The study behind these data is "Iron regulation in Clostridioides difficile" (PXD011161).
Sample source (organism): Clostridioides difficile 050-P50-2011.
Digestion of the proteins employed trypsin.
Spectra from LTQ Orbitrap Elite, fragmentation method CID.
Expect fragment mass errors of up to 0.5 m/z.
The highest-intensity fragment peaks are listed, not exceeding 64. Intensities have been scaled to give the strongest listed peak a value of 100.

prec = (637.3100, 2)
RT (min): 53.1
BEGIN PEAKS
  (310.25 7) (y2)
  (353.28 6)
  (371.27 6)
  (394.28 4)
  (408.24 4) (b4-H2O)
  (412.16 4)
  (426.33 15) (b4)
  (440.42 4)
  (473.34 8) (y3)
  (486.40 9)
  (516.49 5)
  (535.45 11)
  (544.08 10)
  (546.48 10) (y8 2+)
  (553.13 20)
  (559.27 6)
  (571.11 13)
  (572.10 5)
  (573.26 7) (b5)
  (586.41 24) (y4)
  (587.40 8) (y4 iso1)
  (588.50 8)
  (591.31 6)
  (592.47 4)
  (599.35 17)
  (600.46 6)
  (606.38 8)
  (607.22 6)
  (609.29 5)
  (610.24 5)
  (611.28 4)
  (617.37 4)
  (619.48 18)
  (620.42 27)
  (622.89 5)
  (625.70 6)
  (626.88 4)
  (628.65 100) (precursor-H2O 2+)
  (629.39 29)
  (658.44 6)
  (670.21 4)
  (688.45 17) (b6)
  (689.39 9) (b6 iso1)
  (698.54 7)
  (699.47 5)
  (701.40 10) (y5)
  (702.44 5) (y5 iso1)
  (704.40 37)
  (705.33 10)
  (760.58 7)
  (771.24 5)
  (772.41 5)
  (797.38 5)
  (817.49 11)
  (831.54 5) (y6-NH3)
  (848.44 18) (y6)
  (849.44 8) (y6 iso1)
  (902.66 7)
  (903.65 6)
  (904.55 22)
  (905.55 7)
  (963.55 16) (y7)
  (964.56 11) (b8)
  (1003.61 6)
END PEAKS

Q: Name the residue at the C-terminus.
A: Lysine, symbol K.

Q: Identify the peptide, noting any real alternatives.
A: {"(pyro)-QAKDFDLYYK": "99%"}

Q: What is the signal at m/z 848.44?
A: Peak at m/z 848.44, assigned y6: the last 6 residues (FDLYYK), charge 1+.

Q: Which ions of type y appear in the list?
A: y2, y3, y4, y5, y6, y7 and y8.